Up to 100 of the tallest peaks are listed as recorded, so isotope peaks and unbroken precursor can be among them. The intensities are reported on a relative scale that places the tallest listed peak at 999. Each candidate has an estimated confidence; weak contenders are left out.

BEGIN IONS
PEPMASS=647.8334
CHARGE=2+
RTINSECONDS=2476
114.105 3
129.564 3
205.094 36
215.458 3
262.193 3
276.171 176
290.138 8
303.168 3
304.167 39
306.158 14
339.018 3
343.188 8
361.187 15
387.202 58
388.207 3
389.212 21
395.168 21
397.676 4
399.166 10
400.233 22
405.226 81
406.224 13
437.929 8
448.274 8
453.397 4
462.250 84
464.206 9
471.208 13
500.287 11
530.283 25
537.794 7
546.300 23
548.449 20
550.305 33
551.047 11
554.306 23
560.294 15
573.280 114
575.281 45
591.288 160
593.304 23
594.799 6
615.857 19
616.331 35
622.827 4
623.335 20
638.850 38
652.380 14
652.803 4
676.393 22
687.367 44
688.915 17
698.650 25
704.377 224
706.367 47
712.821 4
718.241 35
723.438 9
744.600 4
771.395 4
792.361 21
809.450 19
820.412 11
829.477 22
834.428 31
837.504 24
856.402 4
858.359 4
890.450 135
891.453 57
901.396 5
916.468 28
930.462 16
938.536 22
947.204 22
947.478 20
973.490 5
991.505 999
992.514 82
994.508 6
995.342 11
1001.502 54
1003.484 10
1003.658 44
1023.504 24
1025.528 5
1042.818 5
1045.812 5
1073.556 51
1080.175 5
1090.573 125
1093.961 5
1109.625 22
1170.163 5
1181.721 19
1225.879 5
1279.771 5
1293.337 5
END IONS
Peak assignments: y8 991.505, b5 704.377, a2 276.171, b4 591.288, b7 890.450, y9 1090.573, b4-H2O 573.280, y4 462.250, y8 isotope 992.514, y3 405.226, b3-H2O 387.202, b7 isotope 891.453, y9-NH3 1073.556, b2 304.167, b1 205.094, y2 306.158, internal VTWI 500.287, y8-H2O 973.490, b3-H2O isotope 388.207
Best hit: [Carbamidomethyl]-FVTWIEGVMR
Reliability: 85%
Alternative assignments: -
Modifications: carbamidomethylation on the N-terminus; Formula: C60H91N15O15S; Calculated monoisotopic mass: 1293.6540 Da; Precursor error: -1.3 ppm; Matched intensity: 66%; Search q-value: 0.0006; From protein: Plasminogen (PLG, P00747); Order not shown by the fragments: T3-W4, M9-R10

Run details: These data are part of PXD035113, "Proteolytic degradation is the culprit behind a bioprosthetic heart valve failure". Source species: Homo sapiens. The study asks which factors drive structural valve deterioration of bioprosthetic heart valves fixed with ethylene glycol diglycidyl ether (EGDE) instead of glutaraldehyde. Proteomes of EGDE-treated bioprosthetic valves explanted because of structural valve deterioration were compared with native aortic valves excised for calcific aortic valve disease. The protease used was trypsin. Acquisition was done on maXis.